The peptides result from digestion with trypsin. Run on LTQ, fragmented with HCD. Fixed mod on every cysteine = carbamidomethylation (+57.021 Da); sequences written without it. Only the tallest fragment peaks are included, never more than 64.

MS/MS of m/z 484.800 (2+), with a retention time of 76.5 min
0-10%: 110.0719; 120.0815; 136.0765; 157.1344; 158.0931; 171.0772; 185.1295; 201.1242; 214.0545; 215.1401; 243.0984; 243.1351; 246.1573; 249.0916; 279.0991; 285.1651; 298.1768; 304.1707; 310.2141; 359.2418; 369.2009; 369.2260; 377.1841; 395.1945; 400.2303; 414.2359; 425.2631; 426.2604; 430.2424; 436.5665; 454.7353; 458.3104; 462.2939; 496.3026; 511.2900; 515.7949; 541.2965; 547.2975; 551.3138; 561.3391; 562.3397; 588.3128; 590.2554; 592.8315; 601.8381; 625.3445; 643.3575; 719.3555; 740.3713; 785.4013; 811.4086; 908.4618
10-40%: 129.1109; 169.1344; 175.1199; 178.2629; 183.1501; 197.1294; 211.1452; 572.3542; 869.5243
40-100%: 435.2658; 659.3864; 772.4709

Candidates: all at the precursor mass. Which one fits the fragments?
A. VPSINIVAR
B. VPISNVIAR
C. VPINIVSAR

B, namely VPISNVIAR.

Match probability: 99%
Interpreted peaks: 659.3864 -> y6, 435.2658 -> y8++, 772.4709 -> y7, 183.1501 -> int(PI-CO), 869.5243 -> y8, 197.1294 -> b2, 211.1452 -> int(PI), 169.1344 -> a2, 175.1199 -> y1, 572.3542 -> y5, 359.2418 -> y3, 246.1573 -> y2, 426.2604 -> y8-H2O++, 458.3104 -> y4, 298.1768 -> int(PIS), 511.2900 -> b5, 157.1344 -> int(IA-CO), 310.2141 -> b3, 201.1242 -> int(IS), 185.1295 -> int(IA), 158.0931 -> y1-NH3, 414.2359 -> int(ISNV)